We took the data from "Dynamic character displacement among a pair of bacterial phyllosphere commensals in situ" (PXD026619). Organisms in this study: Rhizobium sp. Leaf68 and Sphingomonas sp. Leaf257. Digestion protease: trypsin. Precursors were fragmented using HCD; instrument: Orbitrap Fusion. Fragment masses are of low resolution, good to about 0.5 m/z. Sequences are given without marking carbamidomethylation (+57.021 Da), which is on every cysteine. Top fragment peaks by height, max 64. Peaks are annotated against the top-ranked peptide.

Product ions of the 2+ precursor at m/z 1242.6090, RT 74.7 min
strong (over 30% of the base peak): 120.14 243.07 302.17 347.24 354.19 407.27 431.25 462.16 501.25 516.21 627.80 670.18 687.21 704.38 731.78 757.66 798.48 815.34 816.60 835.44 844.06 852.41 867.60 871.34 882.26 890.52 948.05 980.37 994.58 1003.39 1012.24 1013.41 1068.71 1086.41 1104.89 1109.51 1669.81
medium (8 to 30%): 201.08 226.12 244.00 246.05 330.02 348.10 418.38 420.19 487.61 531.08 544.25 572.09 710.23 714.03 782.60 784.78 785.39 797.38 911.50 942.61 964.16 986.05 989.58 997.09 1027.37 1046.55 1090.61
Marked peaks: {"y_2 +VK": 246.05, "y_3 +T": 347.24, "y_4 +A": 418.38, "y_15": 1669.81, "y_15^2": 835.44, "y_18^2 +PQQ": 1012.24, "b_4": 462.16, "b_6 +PQ": 687.21, "b_7 +Q": 815.34, "b_2-H2O": 201.08, "b_3-H2O": 330.02, "b_6-NH3": 670.18, "b_7-H2O": 797.38, "y_5 or a_5": 531.08}
Proposed sequence: FAENPQQPVSELMTHEDLATVK
Probability correct: 0.90
Calculated monoisotopic mass: 2483.2002 Da | Matched intensity: 25% | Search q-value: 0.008 | Protein match: Inosine-5'-monophosphate dehydrogenase (guaB, A0ABU5LL52) | Observed mass: 2483.203 Da | Order not fixed by the main ion series: F1-N4, P5-Q6, P8-L18, V21-K22